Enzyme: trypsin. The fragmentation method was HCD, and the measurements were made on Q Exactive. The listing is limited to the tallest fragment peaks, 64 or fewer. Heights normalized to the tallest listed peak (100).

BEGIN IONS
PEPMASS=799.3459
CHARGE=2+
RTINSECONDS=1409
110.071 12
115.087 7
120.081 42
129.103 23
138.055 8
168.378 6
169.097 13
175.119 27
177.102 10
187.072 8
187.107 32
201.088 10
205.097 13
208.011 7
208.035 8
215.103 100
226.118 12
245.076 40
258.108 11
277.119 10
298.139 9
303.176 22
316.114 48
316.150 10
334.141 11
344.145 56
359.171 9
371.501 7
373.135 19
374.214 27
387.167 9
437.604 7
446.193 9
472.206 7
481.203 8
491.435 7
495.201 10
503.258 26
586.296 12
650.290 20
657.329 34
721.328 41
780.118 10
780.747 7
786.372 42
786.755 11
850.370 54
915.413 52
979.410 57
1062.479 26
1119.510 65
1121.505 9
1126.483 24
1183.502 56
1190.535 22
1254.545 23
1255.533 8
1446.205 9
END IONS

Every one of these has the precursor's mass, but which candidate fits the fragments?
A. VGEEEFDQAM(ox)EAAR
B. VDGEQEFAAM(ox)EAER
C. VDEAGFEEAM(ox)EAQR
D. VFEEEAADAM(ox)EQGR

C. The counts of b and y ions that match are 2 for A, 2 for B, 14 for C and 1 for D.

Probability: 99%
Peak annotations: 120.081 = imm F, 175.119 = y1, 177.102 = internal GF-CO, 187.107 = a2, 201.088 = internal EA, 205.097 = internal GF, 215.103 = b2, 245.076 = internal DE, 258.108 = internal EAG, 277.119 = internal FE, 303.176 = y2, 316.114 = internal DEA, 316.150 = a3, 334.141 = internal GFE, 344.145 = b3, 373.135 = internal DEAG, 374.214 = y3, 472.206 = b5, 481.203 = y8-H2O++, 503.258 = y4, 586.296 = y5-CH4SO, 650.290 = y5, 657.329 = y6-CH4SO, 721.328 = y6, 786.372 = y7-CH4SO, 850.370 = y7, 915.413 = y8-CH4SO, 979.410 = y8, 1062.479 = y9-CH4SO, 1119.510 = y10-CH4SO, 1126.483 = y9, 1183.502 = y10, 1190.535 = y11-CH4SO, 1254.545 = y11